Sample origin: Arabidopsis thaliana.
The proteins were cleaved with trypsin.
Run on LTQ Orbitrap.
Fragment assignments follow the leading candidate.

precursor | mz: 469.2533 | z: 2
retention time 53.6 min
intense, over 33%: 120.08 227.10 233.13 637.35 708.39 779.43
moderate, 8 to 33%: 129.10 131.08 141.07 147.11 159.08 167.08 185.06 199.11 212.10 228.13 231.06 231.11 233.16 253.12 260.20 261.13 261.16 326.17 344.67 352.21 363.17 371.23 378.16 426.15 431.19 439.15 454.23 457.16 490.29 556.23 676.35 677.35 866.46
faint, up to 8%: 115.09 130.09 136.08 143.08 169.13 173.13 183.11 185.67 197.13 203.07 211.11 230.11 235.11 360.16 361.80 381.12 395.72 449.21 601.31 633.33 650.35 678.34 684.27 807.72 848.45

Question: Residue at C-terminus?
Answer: Lysine (K).

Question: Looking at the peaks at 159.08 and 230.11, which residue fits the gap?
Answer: The peaks are 71.03 apart, matching alanine (A) with residue mass 71.04.

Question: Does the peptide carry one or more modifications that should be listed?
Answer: No, there is none to report.

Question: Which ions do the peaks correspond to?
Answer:
  115.09 int AA-CO
  120.08 immonium F
  129.10 y1-H2O
  130.09 y1-NH3
  131.08 a2
  141.07 b2-H2O
  143.08 int AA
  147.11 y1
  159.08 b2
  212.10 b3-H2O
  230.11 b3
  260.20 y2
  360.16 int FTE-H2O
  371.23 y3-H2O
  378.16 int FTE
  449.21 int AFTE
  490.29 y4
  637.35 y5
  708.39 y6
  779.43 y7
  848.45 y8-H2O
  866.46 y8

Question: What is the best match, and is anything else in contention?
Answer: ASAAFTELK, very strong, 99%